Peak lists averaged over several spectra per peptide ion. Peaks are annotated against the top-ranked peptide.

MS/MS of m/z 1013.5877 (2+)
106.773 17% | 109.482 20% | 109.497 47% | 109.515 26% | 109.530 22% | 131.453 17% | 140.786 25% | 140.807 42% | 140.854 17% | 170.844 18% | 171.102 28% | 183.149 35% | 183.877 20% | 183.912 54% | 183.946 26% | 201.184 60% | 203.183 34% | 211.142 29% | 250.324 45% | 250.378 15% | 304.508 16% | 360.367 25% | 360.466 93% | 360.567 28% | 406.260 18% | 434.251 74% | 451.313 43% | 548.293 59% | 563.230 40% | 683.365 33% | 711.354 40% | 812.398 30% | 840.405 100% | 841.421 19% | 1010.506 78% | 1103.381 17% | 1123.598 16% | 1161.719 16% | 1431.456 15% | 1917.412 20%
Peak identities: 406.260 [a1], 434.251 [b1], 451.313 [y1], 548.293 [b2], 683.365 [a3], 711.354 [b3], 812.398 [a4], 840.405 [b4], 841.421 [b4 13C], 1010.506 [b6]
Proposed sequence: [+304.2054]-ENYELGLPIIEK[+304.2054]
Match probability: 0.99
Modified residues: an iTRAQ 8-plex tag on the N-terminus and an iTRAQ 8-plex tag on K12; Molecular formula: C79[13C]14H152N20[15N]2O27; Calculated monoisotopic mass: 2025.1608 Da; Intensity explained: 36%; Order not shown by the fragments: L5-G6, L7-E11

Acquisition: This sample is of Arabidopsis thaliana origin. Fragmentation type: HCD.